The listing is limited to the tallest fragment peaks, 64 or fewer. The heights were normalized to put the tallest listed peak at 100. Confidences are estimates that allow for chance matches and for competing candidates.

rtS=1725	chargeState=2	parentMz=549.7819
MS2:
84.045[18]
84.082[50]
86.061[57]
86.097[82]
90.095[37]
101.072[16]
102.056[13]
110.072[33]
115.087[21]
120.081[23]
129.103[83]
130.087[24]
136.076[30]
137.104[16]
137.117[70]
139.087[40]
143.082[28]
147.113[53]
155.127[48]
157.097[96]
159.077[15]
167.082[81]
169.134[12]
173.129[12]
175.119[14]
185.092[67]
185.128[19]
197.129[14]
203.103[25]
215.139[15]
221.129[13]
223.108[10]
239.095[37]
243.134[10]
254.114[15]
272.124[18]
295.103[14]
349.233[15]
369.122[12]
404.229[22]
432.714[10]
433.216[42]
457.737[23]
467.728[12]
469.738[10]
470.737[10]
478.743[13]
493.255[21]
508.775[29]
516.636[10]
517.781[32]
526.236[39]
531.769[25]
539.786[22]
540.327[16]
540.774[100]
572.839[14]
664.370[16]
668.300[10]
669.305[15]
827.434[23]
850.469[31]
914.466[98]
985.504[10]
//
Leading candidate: [Acetyl]-AASYEM[Oxidation]LKK
Assignment confidence: leaning
Measured neutral mass: 1097.549 Da
Peak annotations:
147.113	y_1
664.370	y_5
827.434	y_6
914.466	y_7
457.737	y_7^2+
985.504	y_8
493.255	y_8^2+
185.092	b_2
272.124	b_3
129.103	y_1-H2O
130.087	y_1-NH3
850.469	y_7-CH4SO
167.082	b_2-H2O
254.114	b_3-H2O
86.061	a_1
157.097	a_2
517.781	precursor-CH4SO^2+
540.774	precursor-H2O^2+
159.077	internal AS
84.045	immonium E-H2O
84.082	immonium K-NH3
86.097	immonium L/I
102.056	immonium E
136.076	immonium Y

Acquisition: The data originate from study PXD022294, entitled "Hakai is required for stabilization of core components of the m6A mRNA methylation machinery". Sample: Drosophila melanogaster. Experimental condition: strain: S2R+; material: cells; silac mix: Hakai knockdown (heavy) vs lacZ control knockdown (light), forward. Enzyme: trypsin. Data were collected with HCD fragmentation on Q Exactive Plus.